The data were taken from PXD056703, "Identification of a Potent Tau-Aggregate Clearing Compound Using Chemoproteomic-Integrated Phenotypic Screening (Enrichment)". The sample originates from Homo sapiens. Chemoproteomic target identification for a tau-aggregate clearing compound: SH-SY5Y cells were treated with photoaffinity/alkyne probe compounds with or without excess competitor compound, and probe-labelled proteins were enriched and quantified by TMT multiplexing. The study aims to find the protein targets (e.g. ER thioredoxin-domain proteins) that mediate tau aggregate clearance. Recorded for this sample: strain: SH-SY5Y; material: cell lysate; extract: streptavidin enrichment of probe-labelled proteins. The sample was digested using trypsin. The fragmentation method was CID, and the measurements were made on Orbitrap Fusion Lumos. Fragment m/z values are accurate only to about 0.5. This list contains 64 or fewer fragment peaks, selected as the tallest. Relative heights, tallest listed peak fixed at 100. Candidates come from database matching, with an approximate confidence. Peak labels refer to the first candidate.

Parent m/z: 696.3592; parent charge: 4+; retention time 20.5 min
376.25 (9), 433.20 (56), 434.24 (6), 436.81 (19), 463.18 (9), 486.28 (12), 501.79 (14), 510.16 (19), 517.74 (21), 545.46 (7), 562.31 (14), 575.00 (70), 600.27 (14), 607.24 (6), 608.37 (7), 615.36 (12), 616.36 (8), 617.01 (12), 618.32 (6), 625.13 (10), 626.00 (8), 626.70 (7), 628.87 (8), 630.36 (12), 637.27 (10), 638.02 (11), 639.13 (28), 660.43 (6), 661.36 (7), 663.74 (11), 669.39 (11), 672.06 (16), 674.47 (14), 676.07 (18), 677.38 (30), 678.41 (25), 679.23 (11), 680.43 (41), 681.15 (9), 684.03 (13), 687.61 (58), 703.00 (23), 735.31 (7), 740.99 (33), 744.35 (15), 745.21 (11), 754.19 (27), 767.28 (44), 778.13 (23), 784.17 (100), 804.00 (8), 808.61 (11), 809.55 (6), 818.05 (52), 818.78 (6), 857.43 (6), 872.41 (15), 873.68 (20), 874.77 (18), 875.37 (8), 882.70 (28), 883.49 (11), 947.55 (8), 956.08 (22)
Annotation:
y1 376.25
y2 433.20
y2 iso1 434.24
b5^2 436.81
b2 486.28
b6^2 510.16
y3 562.31
b7^2 or y6^2 575.00
b3 615.36
y4-NH3 660.43
y4 677.38
y13^3 680.43
y8^2 or b13^3 703.00
b14^3 740.99
b4 744.35
y9^2 767.28
b15^3 784.17
y10^2 or b11^2 818.05
b5 872.41
y11^2 882.70
y12^2 956.08
Potential peptides:
  K(+229.16)QEEQM(+15.99)ETEQQNK(+229.16)DEGK(+229.16)	confident
Theoretical neutral mass: 2781.4059 Da; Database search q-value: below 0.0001; Species: Homo sapiens; Neutral mass: 2781.408 Da; Stretches of unproven order: K1-Q2, E7-T8, E9-K13